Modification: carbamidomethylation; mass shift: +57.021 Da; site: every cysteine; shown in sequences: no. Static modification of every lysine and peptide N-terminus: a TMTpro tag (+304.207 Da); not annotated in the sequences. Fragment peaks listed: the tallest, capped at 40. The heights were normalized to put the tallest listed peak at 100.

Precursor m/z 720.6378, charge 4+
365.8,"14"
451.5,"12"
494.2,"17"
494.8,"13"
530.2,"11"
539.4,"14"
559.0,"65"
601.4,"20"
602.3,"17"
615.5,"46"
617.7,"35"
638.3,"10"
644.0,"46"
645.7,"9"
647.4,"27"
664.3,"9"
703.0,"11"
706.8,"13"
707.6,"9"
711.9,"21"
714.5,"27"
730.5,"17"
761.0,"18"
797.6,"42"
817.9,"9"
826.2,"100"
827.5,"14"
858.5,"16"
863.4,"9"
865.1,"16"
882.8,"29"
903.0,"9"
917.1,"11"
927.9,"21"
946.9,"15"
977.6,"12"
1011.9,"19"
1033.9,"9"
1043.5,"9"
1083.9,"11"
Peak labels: 530.2: y4, 559.0: b8²⁺, 601.4: y5, 615.5: b9²⁺, 644.0: b10²⁺, 714.5: y6, 730.5: b5, 797.6: y14²⁺, 826.2: y15²⁺, 858.5: b6, 882.8: y16²⁺, 946.9: y17²⁺, 1033.9: b17²⁺, 1083.9: b18²⁺
Proposed peptide: IGAAIQEELGYNCQTGGVIAEILR (0.90)
Modifications: only the fixed ones
Chemical formula: C119[13C]7H208N32[15N]2O40S
Theoretical neutral mass: 2878.5183 Da
Error: +1.3 ppm
Bond coverage: 10 of 23
Protein match: Nucleolar protein 56 (Nop56, Q9D6Z1)
Protein positions: 100-123
Taxon: Mus musculus
Residues whose order the peaks leave open: I1-I5, Y11-G17, E21-R24

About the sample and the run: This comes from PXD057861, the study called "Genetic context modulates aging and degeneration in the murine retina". The sample originates from Mus musculus. Conditions of this sample: material: retina; mixed conditions: nine mouse strains at 4, 12 and 18 months, both sexes, plus pooled carrier channel. Digestion: trypsin. Instrument used: Orbitrap Eclipse. Fragmentation used: CID. Fragment m/z values are accurate only to about 0.5.